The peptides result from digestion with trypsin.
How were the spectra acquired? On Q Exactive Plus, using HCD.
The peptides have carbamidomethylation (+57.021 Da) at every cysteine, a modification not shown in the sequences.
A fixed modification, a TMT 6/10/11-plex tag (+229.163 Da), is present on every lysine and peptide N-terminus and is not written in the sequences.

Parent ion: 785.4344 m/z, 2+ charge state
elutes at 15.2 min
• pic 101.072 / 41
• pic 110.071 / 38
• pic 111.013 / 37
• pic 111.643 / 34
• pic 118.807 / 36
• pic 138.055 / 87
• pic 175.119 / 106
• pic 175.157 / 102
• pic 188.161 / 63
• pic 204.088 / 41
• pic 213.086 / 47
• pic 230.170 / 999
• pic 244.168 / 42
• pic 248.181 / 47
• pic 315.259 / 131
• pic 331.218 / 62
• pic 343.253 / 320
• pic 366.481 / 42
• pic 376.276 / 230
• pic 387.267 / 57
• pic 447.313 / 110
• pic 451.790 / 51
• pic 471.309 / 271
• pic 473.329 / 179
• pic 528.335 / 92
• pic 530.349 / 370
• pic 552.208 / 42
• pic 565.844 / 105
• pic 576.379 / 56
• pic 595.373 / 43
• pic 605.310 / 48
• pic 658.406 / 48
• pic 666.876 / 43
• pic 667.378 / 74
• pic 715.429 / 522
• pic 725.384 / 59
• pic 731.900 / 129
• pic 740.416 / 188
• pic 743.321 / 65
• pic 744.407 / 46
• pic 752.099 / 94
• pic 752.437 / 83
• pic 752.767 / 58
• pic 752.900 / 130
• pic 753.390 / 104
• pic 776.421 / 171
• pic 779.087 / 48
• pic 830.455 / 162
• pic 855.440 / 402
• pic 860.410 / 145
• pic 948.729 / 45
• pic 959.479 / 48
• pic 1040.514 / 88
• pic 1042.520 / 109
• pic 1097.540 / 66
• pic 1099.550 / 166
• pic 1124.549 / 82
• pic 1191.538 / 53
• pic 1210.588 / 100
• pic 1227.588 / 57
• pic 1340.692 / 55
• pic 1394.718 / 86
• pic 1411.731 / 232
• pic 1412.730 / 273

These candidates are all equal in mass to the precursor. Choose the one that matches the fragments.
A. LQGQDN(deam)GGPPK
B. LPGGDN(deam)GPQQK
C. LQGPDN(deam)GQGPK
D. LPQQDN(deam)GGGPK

Select C (LQGPDN(deam)GQGPK).

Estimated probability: 0.99
Peak assignments: 101.072 = imm(Q) | 213.086 = internal PD | 230.170 = intact tag | 315.259 = a1 | 343.253 = b1 | 376.276 = y1 | 471.309 = b2 | 473.329 = y2 | 528.335 = b3 | 530.349 = y3 | 605.310 = y10-H2O^2 | 658.406 = y4 | 715.429 = y5 | 740.416 = b5 | 776.421 = precursor-H2O^2 | 830.455 = y6 | 855.440 = b6 | 1040.514 = b8 | 1042.520 = y8 | 1097.540 = b9 | 1099.550 = y9 | 1210.588 = y10-NH3